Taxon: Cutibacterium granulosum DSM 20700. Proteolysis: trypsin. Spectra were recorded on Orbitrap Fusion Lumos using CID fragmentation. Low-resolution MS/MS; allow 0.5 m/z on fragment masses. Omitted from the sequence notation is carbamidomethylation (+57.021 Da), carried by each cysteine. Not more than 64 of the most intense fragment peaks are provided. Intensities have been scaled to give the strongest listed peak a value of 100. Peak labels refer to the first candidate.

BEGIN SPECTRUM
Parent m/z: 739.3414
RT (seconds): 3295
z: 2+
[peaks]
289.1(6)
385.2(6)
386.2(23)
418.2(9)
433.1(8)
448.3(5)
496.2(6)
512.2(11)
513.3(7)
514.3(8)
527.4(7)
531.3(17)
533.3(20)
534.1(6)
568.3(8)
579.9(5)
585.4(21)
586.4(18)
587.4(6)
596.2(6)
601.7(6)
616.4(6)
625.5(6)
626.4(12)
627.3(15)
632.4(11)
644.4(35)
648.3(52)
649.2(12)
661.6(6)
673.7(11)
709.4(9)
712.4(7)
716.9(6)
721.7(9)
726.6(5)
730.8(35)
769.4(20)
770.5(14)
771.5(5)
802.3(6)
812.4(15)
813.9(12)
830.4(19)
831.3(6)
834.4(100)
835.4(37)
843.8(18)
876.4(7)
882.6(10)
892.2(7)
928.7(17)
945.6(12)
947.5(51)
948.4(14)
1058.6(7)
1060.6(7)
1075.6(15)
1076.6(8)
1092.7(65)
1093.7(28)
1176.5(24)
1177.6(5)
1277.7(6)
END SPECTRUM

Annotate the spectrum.
y2+ +NR at 289.1, y3+ +E at 418.2, y4+ +D at 533.3, y5+ +D at 648.3, y6+ +W at 834.4, y7+ +L at 947.5, y8+ +Q at 1075.6, y9+ +T at 1176.5, b5+ at 531.3, b6+ +L at 644.4, b7+ +W at 830.4, b8+ +D at 945.6, b9+ +D at 1060.6, y8-NH3+ at 1058.6, b4-H2O+ at 385.2, b4-NH3+ at 386.2, b5-NH3+ at 514.3, b6-H2O+ at 626.4, b6-NH3+ at 627.3, b7-H2O+ at 812.4, a6+ at 616.4, y4+ isotope at 534.1, y5+ isotope at 649.2, b7+ isotope at 831.3, y6+ isotope at 835.4, y7+ isotope at 948.4, y8+ isotope at 1076.6, y9+ isotope at 1177.6

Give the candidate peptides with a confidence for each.
1) LGMTQLWDDENR | 0.99

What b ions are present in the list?
b5, b6, b7, b8 and b9.

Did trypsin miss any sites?
Missed cleavages: none.

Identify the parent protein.
Large ribosomal subunit protein uL3 (rplC, A0A9X5R3R7), residues 15 to 26; the same sequence is also encoded elsewhere (other genes: 1).